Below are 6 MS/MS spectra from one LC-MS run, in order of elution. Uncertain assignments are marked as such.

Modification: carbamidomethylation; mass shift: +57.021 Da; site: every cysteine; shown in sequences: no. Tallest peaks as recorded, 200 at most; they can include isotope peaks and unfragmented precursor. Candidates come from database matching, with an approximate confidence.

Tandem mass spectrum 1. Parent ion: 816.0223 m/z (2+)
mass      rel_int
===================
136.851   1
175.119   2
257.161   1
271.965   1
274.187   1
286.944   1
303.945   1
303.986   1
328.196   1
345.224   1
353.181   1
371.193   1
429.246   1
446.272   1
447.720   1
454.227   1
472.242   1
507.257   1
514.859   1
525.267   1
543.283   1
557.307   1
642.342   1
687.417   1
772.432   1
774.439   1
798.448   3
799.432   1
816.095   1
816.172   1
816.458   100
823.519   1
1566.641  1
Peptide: none found

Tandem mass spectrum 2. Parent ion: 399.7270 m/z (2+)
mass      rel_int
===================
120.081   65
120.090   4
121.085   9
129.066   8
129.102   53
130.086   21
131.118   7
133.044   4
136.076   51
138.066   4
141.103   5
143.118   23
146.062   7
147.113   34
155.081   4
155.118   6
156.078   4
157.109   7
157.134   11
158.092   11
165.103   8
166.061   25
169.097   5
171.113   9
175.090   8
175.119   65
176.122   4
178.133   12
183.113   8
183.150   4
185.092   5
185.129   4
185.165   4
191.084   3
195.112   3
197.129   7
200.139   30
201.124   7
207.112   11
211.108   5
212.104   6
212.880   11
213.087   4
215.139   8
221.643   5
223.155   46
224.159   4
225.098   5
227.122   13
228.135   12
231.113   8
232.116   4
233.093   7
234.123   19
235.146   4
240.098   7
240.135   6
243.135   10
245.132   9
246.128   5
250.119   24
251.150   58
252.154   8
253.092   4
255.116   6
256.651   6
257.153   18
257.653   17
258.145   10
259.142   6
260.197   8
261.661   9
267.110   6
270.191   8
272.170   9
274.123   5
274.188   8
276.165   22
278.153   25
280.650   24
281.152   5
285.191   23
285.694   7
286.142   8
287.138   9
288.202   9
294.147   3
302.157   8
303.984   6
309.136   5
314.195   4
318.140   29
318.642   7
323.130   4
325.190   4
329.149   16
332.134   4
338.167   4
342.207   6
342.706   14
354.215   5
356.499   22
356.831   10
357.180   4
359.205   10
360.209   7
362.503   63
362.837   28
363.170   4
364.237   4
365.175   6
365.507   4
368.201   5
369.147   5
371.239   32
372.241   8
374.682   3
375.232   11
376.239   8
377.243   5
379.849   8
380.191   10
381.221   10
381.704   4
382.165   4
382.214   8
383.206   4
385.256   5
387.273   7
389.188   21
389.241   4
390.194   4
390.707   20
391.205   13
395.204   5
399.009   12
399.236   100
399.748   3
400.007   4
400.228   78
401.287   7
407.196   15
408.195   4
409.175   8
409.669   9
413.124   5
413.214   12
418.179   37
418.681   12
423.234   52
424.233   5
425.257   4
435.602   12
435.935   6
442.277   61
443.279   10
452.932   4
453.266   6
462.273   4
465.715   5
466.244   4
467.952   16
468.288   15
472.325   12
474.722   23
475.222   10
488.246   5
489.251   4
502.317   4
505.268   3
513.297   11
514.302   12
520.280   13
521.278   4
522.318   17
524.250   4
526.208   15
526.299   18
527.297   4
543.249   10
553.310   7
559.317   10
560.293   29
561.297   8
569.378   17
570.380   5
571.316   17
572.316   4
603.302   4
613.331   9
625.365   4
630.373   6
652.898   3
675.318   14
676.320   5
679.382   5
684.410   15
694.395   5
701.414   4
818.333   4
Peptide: NLEPGLR
Certainty: 75%
Alternatives: none of these [25%]
Annotated peaks:
y1-H2O 157.11
y1-NH3 158.09
y1 175.12
y1 isotope 176.12
a2 200.14
b2-NH3 211.11
y4++ 221.64
b2 228.14
y2-H2O 270.19
y2 288.20
y6++ 342.71
b3 357.18
y4-NH3 425.26
y4 442.28
y4 isotope 443.28
y5-H2O 553.31
y5 571.32
y5 isotope 572.32
y6 684.41
Probable co-eluting peptide: LHICDHFTR [z=3] - b2 251.15, y2 276.17, b3 364.24, y3 423.23, y4 560.29, y5 675.32

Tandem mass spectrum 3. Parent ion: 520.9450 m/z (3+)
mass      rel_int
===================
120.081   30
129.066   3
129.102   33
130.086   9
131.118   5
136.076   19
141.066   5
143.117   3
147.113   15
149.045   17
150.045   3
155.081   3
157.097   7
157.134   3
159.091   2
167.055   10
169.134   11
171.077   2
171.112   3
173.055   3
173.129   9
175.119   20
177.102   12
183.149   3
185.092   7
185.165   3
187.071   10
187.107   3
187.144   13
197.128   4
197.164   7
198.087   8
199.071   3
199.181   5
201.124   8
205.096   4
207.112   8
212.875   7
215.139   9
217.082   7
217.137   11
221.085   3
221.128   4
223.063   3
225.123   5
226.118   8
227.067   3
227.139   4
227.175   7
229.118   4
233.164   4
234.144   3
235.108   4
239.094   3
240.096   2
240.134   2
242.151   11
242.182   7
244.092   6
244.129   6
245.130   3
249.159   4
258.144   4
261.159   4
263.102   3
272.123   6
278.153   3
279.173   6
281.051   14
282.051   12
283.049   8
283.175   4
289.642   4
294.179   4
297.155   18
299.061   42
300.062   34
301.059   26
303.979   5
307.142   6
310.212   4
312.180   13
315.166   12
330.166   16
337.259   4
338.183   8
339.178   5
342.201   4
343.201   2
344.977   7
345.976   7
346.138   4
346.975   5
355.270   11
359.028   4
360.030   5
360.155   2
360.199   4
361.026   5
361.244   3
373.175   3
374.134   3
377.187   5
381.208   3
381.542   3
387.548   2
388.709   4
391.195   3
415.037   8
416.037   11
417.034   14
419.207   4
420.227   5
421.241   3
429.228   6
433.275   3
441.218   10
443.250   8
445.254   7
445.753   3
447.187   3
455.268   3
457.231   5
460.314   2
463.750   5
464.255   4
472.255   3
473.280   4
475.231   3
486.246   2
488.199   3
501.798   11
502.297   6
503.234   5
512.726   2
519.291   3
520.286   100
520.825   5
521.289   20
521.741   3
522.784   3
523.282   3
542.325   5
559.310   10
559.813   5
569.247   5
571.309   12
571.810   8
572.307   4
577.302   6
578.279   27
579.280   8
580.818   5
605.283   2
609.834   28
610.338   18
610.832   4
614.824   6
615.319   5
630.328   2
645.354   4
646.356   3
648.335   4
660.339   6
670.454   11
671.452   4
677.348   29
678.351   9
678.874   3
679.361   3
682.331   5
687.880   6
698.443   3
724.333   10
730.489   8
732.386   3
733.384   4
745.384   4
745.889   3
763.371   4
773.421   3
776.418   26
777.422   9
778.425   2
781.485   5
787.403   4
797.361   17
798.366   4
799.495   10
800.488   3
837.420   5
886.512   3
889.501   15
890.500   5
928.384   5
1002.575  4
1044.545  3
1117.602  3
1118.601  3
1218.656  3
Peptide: unassigned

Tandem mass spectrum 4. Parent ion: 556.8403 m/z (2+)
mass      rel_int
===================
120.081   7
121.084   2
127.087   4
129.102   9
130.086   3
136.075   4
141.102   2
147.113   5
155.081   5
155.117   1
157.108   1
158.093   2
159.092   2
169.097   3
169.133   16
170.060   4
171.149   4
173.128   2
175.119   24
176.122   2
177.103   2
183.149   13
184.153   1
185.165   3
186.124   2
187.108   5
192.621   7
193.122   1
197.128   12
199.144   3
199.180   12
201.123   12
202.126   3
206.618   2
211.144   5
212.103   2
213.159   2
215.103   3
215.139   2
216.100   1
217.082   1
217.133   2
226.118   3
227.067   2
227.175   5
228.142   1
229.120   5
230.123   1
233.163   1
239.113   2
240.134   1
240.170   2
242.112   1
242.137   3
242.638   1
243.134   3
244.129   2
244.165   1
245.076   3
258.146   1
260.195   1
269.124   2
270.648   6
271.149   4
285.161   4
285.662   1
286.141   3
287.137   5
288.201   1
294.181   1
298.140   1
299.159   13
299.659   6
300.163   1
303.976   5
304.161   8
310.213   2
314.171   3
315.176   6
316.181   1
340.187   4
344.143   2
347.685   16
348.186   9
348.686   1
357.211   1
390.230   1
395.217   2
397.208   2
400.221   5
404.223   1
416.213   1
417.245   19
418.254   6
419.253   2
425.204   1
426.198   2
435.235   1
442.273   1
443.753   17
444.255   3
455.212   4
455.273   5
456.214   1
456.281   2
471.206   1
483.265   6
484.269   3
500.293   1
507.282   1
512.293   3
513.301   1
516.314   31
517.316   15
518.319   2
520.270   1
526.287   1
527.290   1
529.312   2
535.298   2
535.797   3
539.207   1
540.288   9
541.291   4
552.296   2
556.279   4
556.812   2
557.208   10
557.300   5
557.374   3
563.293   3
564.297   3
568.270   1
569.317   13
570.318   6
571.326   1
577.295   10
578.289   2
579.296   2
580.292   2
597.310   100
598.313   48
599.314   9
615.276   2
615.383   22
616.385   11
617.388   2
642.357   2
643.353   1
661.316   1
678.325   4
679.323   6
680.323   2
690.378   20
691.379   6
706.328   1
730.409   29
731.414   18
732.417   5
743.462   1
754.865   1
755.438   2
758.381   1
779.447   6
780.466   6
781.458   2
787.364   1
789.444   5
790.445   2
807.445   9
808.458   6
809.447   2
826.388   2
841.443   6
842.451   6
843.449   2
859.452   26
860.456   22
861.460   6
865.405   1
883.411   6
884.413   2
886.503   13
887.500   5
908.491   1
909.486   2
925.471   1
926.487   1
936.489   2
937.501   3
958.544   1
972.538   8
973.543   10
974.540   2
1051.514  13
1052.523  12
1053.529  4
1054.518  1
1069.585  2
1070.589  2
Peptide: ILPVLGSQTGK
Certainty: 85%
Alternatives: none of these [15%]
Theoretical neutral mass: 1111.6601 Da | Mass error: +5.3 ppm | Protein match: Dual specificity protein phosphatase 12 (DUSP12, Q9UNI6)
Annotated peaks:
y1-H2O 129.10
y1-NH3 130.09
y1 147.11
y2-H2O 186.12
y2-NH3 187.11
a2 199.18
b2 227.18
y4-NH3 416.21
y9++ 443.75
y9++ isotope 444.26
y10++ 500.29
y5 520.27
y6 577.30
y7 690.38
y7 isotope 691.38
y8 789.44
y8 isotope 790.45
y9 886.50
y9 isotope 887.50

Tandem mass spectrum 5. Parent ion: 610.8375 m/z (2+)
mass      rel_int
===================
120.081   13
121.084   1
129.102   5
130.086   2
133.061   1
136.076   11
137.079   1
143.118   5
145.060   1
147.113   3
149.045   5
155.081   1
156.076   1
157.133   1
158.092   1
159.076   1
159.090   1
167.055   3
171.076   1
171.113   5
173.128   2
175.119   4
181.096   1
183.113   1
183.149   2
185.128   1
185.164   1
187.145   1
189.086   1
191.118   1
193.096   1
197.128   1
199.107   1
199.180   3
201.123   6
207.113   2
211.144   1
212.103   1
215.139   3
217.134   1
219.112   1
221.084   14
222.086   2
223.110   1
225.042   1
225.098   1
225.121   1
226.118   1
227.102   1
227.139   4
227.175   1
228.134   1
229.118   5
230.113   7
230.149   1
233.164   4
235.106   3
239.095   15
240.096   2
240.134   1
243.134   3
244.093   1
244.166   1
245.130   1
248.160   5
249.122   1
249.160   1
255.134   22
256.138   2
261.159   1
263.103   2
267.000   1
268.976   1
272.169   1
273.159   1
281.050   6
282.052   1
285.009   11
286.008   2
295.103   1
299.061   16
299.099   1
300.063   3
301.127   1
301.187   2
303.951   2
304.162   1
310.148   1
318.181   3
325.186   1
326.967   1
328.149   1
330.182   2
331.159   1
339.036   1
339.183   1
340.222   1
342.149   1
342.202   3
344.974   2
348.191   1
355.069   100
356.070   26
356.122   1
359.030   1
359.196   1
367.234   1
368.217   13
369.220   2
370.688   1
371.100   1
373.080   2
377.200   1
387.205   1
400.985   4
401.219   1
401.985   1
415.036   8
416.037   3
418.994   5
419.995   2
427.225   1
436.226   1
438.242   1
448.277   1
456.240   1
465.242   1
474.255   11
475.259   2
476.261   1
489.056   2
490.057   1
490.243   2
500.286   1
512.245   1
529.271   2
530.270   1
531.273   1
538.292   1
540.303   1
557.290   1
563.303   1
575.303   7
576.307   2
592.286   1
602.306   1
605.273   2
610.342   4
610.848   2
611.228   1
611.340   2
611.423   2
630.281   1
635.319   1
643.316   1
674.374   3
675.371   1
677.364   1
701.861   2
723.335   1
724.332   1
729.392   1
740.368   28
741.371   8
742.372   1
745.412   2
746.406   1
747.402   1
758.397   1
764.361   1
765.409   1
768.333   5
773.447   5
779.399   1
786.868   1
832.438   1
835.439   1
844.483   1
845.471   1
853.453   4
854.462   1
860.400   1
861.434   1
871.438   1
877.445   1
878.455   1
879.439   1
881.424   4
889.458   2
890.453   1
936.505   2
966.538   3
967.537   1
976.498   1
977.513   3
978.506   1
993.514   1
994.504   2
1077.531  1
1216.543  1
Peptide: unassigned
A peptide near this m/z would explain some peaks: DLLIYDSMPR [z=2] - y1 175.12, b2 229.12, b3 342.20, y4 490.24, y5 605.27, y6 768.33, y7 881.42, y8 994.50

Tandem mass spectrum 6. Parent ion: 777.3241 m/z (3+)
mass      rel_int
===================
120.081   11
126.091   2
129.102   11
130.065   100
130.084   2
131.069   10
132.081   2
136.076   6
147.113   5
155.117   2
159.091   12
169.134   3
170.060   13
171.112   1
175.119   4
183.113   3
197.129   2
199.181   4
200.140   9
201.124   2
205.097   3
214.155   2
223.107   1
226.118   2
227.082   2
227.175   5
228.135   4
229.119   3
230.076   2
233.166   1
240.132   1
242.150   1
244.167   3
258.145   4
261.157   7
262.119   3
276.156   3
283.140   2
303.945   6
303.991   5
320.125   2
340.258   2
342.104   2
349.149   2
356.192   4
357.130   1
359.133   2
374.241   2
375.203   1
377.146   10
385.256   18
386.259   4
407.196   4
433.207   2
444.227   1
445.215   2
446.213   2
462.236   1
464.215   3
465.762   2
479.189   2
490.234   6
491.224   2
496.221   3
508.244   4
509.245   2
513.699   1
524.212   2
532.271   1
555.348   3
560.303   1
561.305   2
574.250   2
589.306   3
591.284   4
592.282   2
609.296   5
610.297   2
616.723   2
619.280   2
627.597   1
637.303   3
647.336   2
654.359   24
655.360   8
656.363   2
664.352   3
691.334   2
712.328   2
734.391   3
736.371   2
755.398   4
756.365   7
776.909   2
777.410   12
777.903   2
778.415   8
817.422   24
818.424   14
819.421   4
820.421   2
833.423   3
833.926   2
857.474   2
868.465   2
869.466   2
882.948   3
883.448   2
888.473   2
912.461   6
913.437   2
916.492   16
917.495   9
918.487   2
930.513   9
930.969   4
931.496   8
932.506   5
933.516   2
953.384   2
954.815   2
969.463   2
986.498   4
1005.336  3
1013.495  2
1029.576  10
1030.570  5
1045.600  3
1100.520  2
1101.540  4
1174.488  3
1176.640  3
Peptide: no peptide assigned
A peptide near this m/z would explain some peaks: FGGDFLVYPGDPLR [z=2] - y1 175.12, b2 205.10, b3 262.12, b4 377.15, y3 385.26, b5 524.21, y6 654.36, b7 736.37, y7 817.42, y8 916.49, y9 1029.58, y10 1176.64

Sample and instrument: Taxon: Homo sapiens. The sample: run type: blank. The sample was digested using trypsin. Mass spectrometer Q Exactive HF, fragmentation HCD.